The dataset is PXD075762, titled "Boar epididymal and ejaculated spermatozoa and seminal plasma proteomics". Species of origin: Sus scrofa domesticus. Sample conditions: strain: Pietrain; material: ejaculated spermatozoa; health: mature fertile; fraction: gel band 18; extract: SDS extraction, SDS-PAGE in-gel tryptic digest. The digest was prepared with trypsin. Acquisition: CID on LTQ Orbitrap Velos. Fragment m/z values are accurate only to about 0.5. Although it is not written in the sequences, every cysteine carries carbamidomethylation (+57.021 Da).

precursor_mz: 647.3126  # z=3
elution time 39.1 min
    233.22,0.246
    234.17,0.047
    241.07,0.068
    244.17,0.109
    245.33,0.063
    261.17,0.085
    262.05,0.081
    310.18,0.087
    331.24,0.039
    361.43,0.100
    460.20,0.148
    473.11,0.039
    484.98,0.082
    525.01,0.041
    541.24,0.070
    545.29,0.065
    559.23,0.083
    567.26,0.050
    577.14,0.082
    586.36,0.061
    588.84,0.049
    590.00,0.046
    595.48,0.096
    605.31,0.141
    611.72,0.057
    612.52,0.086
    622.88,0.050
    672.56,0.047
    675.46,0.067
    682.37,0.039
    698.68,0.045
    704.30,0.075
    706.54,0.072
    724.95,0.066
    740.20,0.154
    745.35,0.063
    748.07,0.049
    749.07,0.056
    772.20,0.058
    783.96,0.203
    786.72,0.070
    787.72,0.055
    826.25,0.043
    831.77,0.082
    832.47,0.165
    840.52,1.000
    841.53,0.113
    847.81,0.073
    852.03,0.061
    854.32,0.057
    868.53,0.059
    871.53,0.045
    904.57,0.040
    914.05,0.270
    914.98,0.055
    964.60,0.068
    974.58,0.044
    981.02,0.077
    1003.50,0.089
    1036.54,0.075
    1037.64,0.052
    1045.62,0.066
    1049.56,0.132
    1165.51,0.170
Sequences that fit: no confident match
Observed mass: 1938.916 Da